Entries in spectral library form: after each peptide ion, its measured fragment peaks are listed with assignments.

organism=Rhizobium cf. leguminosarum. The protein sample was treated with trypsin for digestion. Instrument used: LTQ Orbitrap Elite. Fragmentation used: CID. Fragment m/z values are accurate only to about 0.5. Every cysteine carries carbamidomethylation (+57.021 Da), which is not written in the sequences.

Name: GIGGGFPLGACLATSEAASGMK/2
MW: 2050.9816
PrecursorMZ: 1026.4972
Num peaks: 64
461.04 20
471.11 18 b6-18
489.15 12 b6
493.04 8 y5
618.25 8
662.71 21
663.19 8
675.27 22 y7-18
676.34 9 y7-18 M+1
681.26 8 b8-18
699.34 16 b8
780.27 18 y8
781.11 10 y8 M+1
782.32 78 y16(2+)
782.75 57
783.18 26
806.35 12
809.38 8 b10-18
841.50 21
855.81 9 y17(2+)
856.35 19
856.95 11
881.38 29 y9
905.85 19
906.26 14
920.44 27
921.36 10
941.50 37 y20(2+)
941.91 25
942.37 21
952.38 21 y10
953.39 14 y10 M+1
969.44 12 b11-18
986.38 15
1004.42 9
1009.01 21
1009.62 24
1017.95 38 prec-18(2+)
1018.37 13
1049.43 40
1050.50 12
1065.38 16 y11
1066.44 12 y11 M+1
1115.50 8
1133.36 10
1171.54 11 b13
1196.53 53
1197.47 27
1225.54 28 y12
1226.52 21 y12 M+1
1296.54 17 y13
1297.58 12 y13 M+1
1324.56 48
1325.03 8
1325.57 21
1353.57 61 y14
1354.54 38 y14 M+1
1355.54 9
1439.63 23
1440.60 11
1563.78 100 y16
1564.71 86 y16 M+1
1565.66 41
1568.60 12
How sure: 90%
Competing matches: GIGGGFPLGACLATAEAASGM[Oxidation]K (prob. 10%)

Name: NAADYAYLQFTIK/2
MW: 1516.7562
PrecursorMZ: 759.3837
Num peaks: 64
343.08 32
369.08 14
428.96 16
500.18 24
508.09 25 y4
545.25 17
585.17 21
587.17 100
606.15 20 b6
607.82 18
613.39 17
614.32 23
636.23 20 y5
646.11 15
653.18 14
659.54 76
664.35 15
675.10 32
676.04 19
677.70 13
686.68 18
691.63 16
692.46 17
694.86 16
709.26 16
715.18 23
724.34 15
730.19 37
732.10 15
741.34 71
742.21 76
749.22 18 y6
749.62 27
750.06 29
790.21 31
791.22 21
833.23 15
842.52 20
853.21 14
854.24 17
882.12 18 b8
903.21 17
904.33 31
911.87 39
912.29 60 y7
930.14 16
939.70 47
940.46 21
980.01 20
980.34 14
983.49 34 y8
1010.29 17 b9
1016.54 25
1017.39 53
1036.89 18
1072.47 37
1075.52 19
1088.47 15
1118.45 28
1157.28 17 b10
1173.52 18
1174.48 50
1261.51 15 y10
1332.59 16 y11
How sure: 99%

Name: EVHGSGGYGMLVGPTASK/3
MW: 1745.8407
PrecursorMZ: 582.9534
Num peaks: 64
298.88 6
330.04 5
387.08 6
445.93 4
450.00 8
473.99 4
479.10 9 b10-18(2+)
480.09 7
480.60 6 y10(2+)
482.18 10 a5
487.99 17 b10(2+)
488.58 13
491.09 7
495.19 4
495.50 6
500.18 5
503.04 30 y5
504.02 9 y5 M+1
517.05 5
530.58 14
531.00 7
535.67 15 b11-18(2+)
535.99 10
536.76 5
544.65 67 b11(2+)
545.01 38
556.18 6
560.17 100 y6
561.18 34 y6 M+1
562.19 5
565.10 19
566.02 7
571.17 12
574.17 21
574.55 28
594.15 24 b12(2+)
594.64 14
613.71 6
622.82 28 b13(2+)
659.19 48 y7
660.20 16 y7 M+1
663.19 5
666.18 28
689.11 12
722.21 4
757.27 7 b16(2+)
757.62 6
760.62 8
761.05 8
761.56 5
765.23 6
772.36 5 y8
773.28 7
788.19 7
795.29 12
844.18 5 b9
866.20 19
867.22 12
935.30 5
957.25 5 b10-18
975.21 10 b10
976.21 8 b10 M+1
1088.31 11 b11
1089.25 5 b11 M+1
How sure: 99%

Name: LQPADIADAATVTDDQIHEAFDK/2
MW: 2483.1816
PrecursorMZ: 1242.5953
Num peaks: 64
480.14 7 y4
583.16 13
609.18 6 y5
725.19 5
746.25 12 y6
809.35 5
907.38 11
958.01 5
958.47 9
958.87 9
959.44 4
967.46 5
980.38 4 y18(2+)
987.50 7 y8
1040.12 4
1040.61 4
1049.02 10
1049.38 10
1067.51 4 b11
1102.59 15 y9
1103.47 6 y9 M+1
1113.04 13 y21-18(2+)
1113.39 10
1114.01 13
1122.04 71 y21(2+)
1122.57 100
1148.53 7 b12-18
1161.46 4
1169.55 5 b22(2+)
1169.91 7
1172.52 4
1173.50 4
1217.53 11 y10
1218.48 5 y10 M+1
1224.71 6
1225.05 10
1225.61 7
1300.55 5 y11-18
1318.57 54 y11
1319.56 35 y11 M+1
1320.62 11
1377.71 4
1417.71 17 y12
1418.69 14 y12 M+1
1497.75 4 b15
1518.70 30 y13
1519.72 28 y13 M+1
1520.59 5
1520.86 5
1571.63 4
1589.74 26 y14
1590.75 14 y14 M+1
1591.82 4
1618.66 5
1660.74 22 y15
1661.75 20 y15 M+1
1662.73 8
1775.88 13 y16
1776.88 14 y16 M+1
1846.95 12 y17
1847.82 14 y17 M+1
1848.82 5
1876.80 6
1915.99 10
How sure: 99%

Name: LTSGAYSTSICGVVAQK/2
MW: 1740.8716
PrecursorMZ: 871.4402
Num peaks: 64
259.94 9
346.01 19 y3
379.02 12
397.09 12
398.14 11
425.03 12
426.07 9
445.12 38 y4
446.10 19
482.15 18
483.09 13
557.12 10
559.25 25
560.23 14
575.19 25 b6-18
585.18 8
593.12 22 b6
601.21 21 y6
602.25 9 y6 M+1
611.11 20
612.14 13
680.25 9 b7
707.30 8
724.19 9
742.30 12
745.26 14
755.29 12
755.69 10
761.27 57 y7
762.30 19 y7 M+1
763.27 8
764.26 20 y15(2+) or b8-17
814.26 8
818.20 9
832.20 11
836.20 9
844.91 19
852.35 16
853.40 59
854.32 31
945.37 17
961.40 48 y9
962.36 27 y9 M+1
963.35 16
981.20 10
1062.45 41 y10
1063.55 19 y10 M+1
1105.48 9
1113.49 17
1114.47 8
1141.46 9 b11
1149.47 100 y11
1150.52 33 y11 M+1
1279.55 11 b13-18
1280.55 12
1297.54 17 b13
1298.55 14 b13 M+1
1312.56 50 y12
1313.72 24 y12 M+1
1378.59 19 b14-18
1396.69 18 b14
1397.47 18
1397.64 17
1595.78 8 b16
How sure: 99%